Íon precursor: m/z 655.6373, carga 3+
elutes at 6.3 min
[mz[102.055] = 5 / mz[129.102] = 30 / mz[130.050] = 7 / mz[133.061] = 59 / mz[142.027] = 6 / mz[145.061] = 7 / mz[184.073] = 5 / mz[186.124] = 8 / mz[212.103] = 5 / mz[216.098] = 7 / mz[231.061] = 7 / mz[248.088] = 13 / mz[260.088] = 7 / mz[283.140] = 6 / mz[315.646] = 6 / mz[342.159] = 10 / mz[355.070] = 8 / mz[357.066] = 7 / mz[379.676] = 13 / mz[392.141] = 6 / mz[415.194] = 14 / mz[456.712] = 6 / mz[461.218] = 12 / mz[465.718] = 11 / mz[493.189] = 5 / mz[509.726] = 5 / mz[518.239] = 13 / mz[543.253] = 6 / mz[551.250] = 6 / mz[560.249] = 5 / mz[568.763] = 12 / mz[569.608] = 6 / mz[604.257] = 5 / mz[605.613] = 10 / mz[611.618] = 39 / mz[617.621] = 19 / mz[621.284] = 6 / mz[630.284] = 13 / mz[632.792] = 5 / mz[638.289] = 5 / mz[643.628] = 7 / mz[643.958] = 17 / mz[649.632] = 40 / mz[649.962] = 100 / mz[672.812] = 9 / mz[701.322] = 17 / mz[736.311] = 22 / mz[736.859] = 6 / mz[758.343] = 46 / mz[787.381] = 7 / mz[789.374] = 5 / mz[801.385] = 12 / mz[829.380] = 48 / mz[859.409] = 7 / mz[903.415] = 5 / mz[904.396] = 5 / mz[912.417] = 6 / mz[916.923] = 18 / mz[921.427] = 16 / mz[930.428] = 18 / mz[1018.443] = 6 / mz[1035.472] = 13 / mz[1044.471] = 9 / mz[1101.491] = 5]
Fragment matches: 102.055 [a1], 130.050 [b1], 133.061 [y1], 145.061 [SG internal], 186.124 [GK internal], 216.098 [QS internal], 231.061 [y2-NH3], 248.088 [y2], 260.088 [SGD internal], 315.646 [b5++], 342.159 [b6-H2O++], 379.676 [b7++], 392.141 [y4], 415.194 [b3], 456.712 [b9-H2O++], 461.218 [y9++], 465.718 [b9++], 493.189 [y5], 509.726 [y10-NH3++], 518.239 [y10++], 543.253 [b4], 551.250 [b11++], 560.249 [y11-NH3++], 568.763 [y11++], 569.608 [y17+++], 604.257 [y6-NH3], 621.284 [y6], 630.284 [b5], 632.792 [y13++], 649.632 [prec-H2O+++], 649.962 [prec-NH3+++], 672.812 [b13++], 701.322 [b6], 736.311 [y7], 736.859 [b14++], 758.343 [b7], 787.381 [b15++], 801.385 [a8], 829.380 [b8], 859.409 [b17++], 903.415 [y9-H2O], 904.396 [y9-NH3], 912.417 [b9-H2O], 916.923 [b18++], 921.427 [y9], 930.428 [b9], 1018.443 [y10-NH3], 1035.472 [y10], 1044.471 [b10], 1101.491 [b11]
Peptide: [+42.0106]-SERQSAGATNGKDKTSGDN
Assignment confidence: confident
Other candidates: none
Modifications: acetylation on the N-terminus
Theoretical neutral mass: 1963.8831 Da
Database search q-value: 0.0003
Protein's organism: Mus musculus
Residues whose order the peaks leave open: S16-G17

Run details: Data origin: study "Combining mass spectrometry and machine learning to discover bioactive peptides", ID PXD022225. Species of origin: Mus musculus. Sample details: material: brain; strain: C57BL/KS; genotype: Lepr db/+; health: lean control; time: age 15 weeks. The workflow contained no protease digestion step. MS/MS fragmentation: HCD.